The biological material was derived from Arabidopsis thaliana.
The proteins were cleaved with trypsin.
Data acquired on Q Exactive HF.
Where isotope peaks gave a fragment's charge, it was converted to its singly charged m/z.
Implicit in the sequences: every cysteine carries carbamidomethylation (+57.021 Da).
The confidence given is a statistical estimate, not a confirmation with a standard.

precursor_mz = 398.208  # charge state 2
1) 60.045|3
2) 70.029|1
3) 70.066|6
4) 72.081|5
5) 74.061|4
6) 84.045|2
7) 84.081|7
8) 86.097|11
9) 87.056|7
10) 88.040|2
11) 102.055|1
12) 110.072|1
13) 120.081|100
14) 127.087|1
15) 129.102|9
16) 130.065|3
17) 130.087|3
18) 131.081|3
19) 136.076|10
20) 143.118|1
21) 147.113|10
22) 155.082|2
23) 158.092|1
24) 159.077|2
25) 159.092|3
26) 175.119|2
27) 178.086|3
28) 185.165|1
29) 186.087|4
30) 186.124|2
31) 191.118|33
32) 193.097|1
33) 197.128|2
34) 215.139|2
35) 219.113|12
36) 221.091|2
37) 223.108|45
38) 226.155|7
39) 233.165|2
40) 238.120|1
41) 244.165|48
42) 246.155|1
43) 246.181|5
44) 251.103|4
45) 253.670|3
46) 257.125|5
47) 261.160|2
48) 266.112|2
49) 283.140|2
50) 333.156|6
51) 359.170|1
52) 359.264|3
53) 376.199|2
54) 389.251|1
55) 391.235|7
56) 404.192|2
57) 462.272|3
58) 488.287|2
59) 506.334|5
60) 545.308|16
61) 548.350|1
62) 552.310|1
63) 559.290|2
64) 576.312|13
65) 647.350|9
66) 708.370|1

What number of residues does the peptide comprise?
Its length is 7 residues.

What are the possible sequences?
SYGPFPK
Est. probability: 99%

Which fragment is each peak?
- a1, 60.045
- immonium P, 70.066
- immonium K-NH3, 84.081
- immonium F, 120.081
- internal-GP-CO, 127.087
- y1-H2O, 129.102
- y1-NH3, 130.087
- immonium Y, 136.076
- y1, 147.113
- internal-GP, 155.082
- internal-YG-CO, 193.097
- internal-YG, 221.091
- a2, 223.108
- y2-H2O, 226.155
- y2, 244.165
- b2, 251.103
- y3, 391.235
- y4, 488.287
- y5, 545.308
- y6, 708.370